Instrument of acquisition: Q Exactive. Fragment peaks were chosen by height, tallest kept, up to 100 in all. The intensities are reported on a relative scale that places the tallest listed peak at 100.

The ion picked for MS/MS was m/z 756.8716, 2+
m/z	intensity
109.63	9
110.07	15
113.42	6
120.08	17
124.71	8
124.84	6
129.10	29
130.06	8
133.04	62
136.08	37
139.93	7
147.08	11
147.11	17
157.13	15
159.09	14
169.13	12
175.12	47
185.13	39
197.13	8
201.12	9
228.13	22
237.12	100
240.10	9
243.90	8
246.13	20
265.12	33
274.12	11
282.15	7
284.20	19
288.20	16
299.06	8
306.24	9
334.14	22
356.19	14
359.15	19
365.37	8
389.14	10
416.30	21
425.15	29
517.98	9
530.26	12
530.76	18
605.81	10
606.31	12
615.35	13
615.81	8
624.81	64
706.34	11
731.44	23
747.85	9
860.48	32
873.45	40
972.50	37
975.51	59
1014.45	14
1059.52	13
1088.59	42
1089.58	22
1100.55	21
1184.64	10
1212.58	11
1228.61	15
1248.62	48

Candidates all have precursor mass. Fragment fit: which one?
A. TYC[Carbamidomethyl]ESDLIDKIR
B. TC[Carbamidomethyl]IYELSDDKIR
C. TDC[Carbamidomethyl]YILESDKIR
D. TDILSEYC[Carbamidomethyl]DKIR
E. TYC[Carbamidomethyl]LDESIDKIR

Best fit: E
How many b and y ions match? 9 for A, 5 for B, 5 for C, 5 for D and 12 for E.

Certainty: almost certain, 99%
Identified fragments: a2 (237.12) | y10^2+ (624.81) | immonium C(cam) (133.04) | y8 (975.51) | y10 (1248.62) | y1 (175.12) | y9 (1088.59) | immonium Y (136.08) | b2 (265.12) | y7 (860.48) | b3 (425.15) | y6 (731.44) | y9 isotope (1089.58) | y3 (416.30) | internal-C[Carbamidomethyl]L-28 (246.13) | y2 (288.20) | internal-C[Carbamidomethyl]L (274.12) | y11^2+ (706.34) | internal-C[Carbamidomethyl]LD (389.14) | internal-SI (201.12) | y10-18^2+ (615.81)